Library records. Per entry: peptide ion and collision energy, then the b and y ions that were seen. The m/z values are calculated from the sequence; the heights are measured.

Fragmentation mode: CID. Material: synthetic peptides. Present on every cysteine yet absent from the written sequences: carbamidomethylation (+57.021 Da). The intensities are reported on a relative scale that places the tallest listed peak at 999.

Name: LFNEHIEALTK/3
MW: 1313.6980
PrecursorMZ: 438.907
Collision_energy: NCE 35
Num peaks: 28
147.113 5 y1
181.126 1 y3^2
248.160 7 y2
261.160 116 b2
281.166 1 y5^2
321.156 12 b5^2
337.708 22 y6^2
361.245 7 y3
375.203 6 b3
377.698 7 b6^2
406.237 84 y7^2
432.282 32 y4
470.759 36 y8^2
477.738 5 b8^2
504.245 2 b4
527.780 999 y9^2
534.280 7 b9^2
561.324 45 y5
584.803 15 b10^2
601.314 935 y10^2
641.304 29 b5
674.408 31 y6
754.388 1 b6
811.467 19 y7
883.431 1 b7
940.510 4 y8
954.468 4 b8
1067.552 2 b9

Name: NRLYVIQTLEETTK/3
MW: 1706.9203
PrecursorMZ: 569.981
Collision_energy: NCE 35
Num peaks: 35
175.108 216 y3^2
248.160 56 y2
271.151 52 b2
274.153 129 b4^2
304.150 22 y5^2
349.208 136 y3
360.692 65 y6^2
380.229 416 b6^2
384.235 116 b3
411.216 281 y7^2
444.259 691 b7^2
475.245 370 y8^2
478.251 668 y4
494.782 847 b8^2
531.787 343 y9^2
547.299 615 b4
551.324 754 b9^2
581.322 52 y10^2
607.293 999 y5
615.846 172 b10^2
646.367 880 b5
662.853 168 y11^2
680.367 286 b11^2
719.395 98 y12^2
720.377 758 y6
730.891 140 b12^2
759.451 358 b6
781.415 272 b13^2
797.446 247 y13^2
821.425 667 y7
887.510 201 b7
949.484 273 y8
988.557 73 b8
1062.568 37 y9
1161.636 15 y10

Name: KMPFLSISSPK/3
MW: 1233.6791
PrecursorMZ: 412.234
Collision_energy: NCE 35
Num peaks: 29
147.113 42 y1
166.102 2 y3^2
179.101 1 b3^2
209.618 23 y4^2
244.166 77 y2
260.143 29 b2
266.160 177 y5^2
309.178 924 b5^2
309.676 924 y6^2
331.198 149 y3
352.694 400 b6^2
357.195 41 b3
366.219 100 y7^2
409.236 1 b7^2
418.230 741 y4
439.753 13 y8^2
452.752 201 b8^2
488.279 74 y9^2
496.268 49 b9^2
504.264 604 b4
531.314 400 y5
544.794 101 b10^2
553.799 34 y10^2
617.348 532 b5
618.346 999 y6
704.380 210 b6
731.430 12 y7
817.464 14 b7
878.498 2 y8

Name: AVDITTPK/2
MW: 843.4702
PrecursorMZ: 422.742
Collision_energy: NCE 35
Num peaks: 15
147.113 2 y1
171.113 233 b2
244.166 26 y2
286.140 67 b3
337.690 9 y6^2
345.213 97 y3
387.224 18 y7^2
399.224 66 b4
446.261 138 y4
500.271 74 b5
559.345 81 y5
601.319 15 b6
674.372 999 y6
698.372 3 b7
773.440 5 y7

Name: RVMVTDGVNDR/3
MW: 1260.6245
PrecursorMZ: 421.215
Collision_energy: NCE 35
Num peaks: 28
175.119 28 y1
194.112 3 b3^2
202.598 47 y3^2
243.646 12 b4^2
252.132 33 y4^2
256.177 14 b2
280.643 106 y5^2
290.146 48 y2
294.170 113 b5^2
338.156 179 y6^2
351.684 51 b6^2
380.195 210 b7^2
387.217 89 b3
388.680 134 y7^2
404.189 999 y3
429.729 211 b8^2
438.215 9 y8^2
486.286 400 b4
503.257 93 y4
544.264 16 b10^2
553.269 7 y10^2
560.279 120 y5
587.333 155 b5
675.306 78 y6
702.360 69 b6
759.382 134 b7
776.353 9 y7
858.450 4 b8

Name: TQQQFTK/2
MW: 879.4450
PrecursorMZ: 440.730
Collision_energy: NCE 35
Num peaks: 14
147.113 83 y1
230.114 359 b2
248.160 86 y2
262.147 12 y4^2
326.177 24 y5^2
358.172 34 b3
390.206 131 y6^2
395.229 118 y3
486.231 50 b4
523.287 140 y4
633.299 124 b5
651.346 999 y5
734.347 72 b6
779.405 26 y6

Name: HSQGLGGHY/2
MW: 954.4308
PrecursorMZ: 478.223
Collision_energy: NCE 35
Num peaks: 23
182.081 39 y1
217.095 2 y4^2
225.098 217 b2
262.135 2 b5^2
290.646 4 b6^2
302.148 5 y6^2
319.140 95 y2
319.156 95 b7^2
353.157 25 b3
366.177 5 y7^2
376.162 40 y3
387.686 999 b8^2
409.693 7 y8^2
410.178 20 b4
433.183 110 y4
523.262 74 b5
546.267 26 y5
580.284 40 b6
603.289 158 y6
637.305 212 b7
731.347 76 y7
774.364 64 b8
818.379 278 y8

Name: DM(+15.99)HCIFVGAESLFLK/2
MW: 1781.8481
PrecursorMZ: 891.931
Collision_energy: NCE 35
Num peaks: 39
260.197 15 y2
263.070 3 b2
400.129 66 b3
404.234 8 y7^2
407.265 85 y3
460.194 4 b7^2
482.279 2 y9^2
520.349 45 y4
524.223 8 b9^2
560.159 183 b4
588.744 10 b10^2
607.381 157 y5
612.355 11 y11^2
632.260 21 b11^2
673.243 243 b5
688.802 21 b12^2
692.371 14 y12^2
736.424 133 y6
760.900 999 y13^2
762.336 83 b13^2
807.461 120 y7
818.879 32 b14^2
820.312 322 b6
834.418 949 y14^2
864.483 941 y8
919.380 351 b7
963.551 380 y9
976.402 60 b8
1047.439 84 b9
1110.619 821 y10
1176.481 96 b10
1223.703 438 y11
1263.513 38 b11
1376.597 40 b12
1383.734 377 y12
1520.793 43 y13
1523.666 72 b13
1636.750 52 b14
1667.828 1 y14